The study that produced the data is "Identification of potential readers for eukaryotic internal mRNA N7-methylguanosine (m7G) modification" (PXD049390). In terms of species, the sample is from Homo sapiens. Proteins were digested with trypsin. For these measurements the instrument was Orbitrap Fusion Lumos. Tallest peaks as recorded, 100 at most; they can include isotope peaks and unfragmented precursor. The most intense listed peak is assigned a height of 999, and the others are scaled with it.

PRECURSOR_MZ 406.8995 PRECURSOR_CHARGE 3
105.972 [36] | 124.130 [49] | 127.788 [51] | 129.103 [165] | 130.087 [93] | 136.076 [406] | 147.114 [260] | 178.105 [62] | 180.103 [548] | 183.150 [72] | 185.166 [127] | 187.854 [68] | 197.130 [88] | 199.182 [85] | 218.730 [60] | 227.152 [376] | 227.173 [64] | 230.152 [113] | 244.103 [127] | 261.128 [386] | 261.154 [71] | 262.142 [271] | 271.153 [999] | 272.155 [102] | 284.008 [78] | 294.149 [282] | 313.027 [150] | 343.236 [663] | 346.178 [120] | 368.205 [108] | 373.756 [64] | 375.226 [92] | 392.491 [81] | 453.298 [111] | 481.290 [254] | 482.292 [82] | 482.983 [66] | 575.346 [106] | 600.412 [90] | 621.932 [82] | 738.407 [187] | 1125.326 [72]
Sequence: RNPIYSLIDK
Estimated confidence: confident
Modifications: none
Elemental formula: C55H91N15O16
Error: -0.1 ppm
Explained intensity: 44%
From protein: TATA box-binding protein-associated factor RNA polymerase I subunit D (TAF1D, Q9H5J8)
Residues: 113-122
Organism: Homo sapiens
Measured neutral mass: 1217.677 Da
Order not fixed by the main ion series: R1-N2, S6-L7
Annotation:
| m/z | ion |
|---|---|
| 129.103 | y1-18 |
| 130.087 | y1-17 |
| 136.076 | immonium Y |
| 147.114 | y1 |
| 262.142 | y2 |
| 271.153 | b2 |
| 272.155 | b2 iso1 |
| 368.205 | b3 |
| 375.226 | y3 |
| 453.298 | a4 |
| 481.290 | b4 |
| 482.292 | b4 iso1 |
| 575.346 | y5 |
| 738.407 | y6 |